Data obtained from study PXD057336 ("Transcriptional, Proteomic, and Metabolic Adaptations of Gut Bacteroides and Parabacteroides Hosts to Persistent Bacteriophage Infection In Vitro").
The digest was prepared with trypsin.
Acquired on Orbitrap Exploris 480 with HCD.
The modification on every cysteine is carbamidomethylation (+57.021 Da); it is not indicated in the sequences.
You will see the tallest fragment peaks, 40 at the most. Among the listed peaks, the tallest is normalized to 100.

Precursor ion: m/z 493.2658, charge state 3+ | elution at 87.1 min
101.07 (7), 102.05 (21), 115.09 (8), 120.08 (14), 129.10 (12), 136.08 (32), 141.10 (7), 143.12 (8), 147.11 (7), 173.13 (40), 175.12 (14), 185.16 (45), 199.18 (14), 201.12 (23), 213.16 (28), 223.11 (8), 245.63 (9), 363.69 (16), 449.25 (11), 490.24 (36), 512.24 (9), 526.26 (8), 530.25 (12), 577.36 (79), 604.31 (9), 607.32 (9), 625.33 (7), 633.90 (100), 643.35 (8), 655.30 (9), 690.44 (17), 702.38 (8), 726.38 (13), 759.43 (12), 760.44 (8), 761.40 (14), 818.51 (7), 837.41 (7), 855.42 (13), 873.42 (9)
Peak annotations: {"y_1": 175.12, "y_4": 490.24, "y_4 2+": 245.63, "y_7": 761.40, "b_6": 604.31, "a_2": 115.09, "imm. Q": 101.07, "imm. Y": 136.08}
Likeliest peptide: AAYAQVLASLPSMR (90%)
PTMs: none; Chemical formula: C65H108N18O19S; Calculated mass: 1476.7759 Da; Precursor mass error: -0.2 ppm; Matched intensity: 18%; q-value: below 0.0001; Observed mass: 1476.776 Da